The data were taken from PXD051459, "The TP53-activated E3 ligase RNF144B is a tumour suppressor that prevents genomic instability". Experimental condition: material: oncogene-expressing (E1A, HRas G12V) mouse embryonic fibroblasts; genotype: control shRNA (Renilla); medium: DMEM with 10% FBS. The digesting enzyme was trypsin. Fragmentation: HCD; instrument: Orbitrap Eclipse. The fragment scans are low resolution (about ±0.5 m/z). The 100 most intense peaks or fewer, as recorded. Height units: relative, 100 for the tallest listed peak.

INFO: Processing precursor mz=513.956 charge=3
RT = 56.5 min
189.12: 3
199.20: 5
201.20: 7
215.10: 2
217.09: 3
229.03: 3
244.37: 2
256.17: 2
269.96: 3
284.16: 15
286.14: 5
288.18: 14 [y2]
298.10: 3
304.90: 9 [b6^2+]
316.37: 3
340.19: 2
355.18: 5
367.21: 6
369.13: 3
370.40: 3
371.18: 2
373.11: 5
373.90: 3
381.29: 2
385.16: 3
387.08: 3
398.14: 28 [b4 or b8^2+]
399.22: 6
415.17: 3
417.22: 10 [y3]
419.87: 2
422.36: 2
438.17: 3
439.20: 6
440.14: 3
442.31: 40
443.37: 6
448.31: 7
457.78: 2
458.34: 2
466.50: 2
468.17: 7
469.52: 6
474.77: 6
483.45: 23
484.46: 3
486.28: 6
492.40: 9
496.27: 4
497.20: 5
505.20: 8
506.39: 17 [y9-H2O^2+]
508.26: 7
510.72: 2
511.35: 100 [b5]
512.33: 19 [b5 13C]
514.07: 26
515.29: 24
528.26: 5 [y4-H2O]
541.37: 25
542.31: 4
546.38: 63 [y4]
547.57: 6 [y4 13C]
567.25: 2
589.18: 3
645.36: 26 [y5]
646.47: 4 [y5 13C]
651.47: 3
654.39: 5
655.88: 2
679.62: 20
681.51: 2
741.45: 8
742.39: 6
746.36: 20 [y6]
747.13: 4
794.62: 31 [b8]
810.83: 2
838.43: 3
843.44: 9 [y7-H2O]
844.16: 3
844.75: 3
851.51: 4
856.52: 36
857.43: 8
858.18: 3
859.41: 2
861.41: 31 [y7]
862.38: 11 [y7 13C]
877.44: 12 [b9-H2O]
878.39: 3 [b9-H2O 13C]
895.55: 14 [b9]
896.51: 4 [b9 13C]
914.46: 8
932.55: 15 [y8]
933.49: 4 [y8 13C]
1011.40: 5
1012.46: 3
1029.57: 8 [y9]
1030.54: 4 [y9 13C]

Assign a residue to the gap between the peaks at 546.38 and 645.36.
Gap: 98.98 | Match: valine (V) | Residue mass: 99.07

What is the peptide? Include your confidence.
  RGIALPADTVEELR (99%)

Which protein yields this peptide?
Adenosine deaminase (Ada, P03958), residues 34 to 47.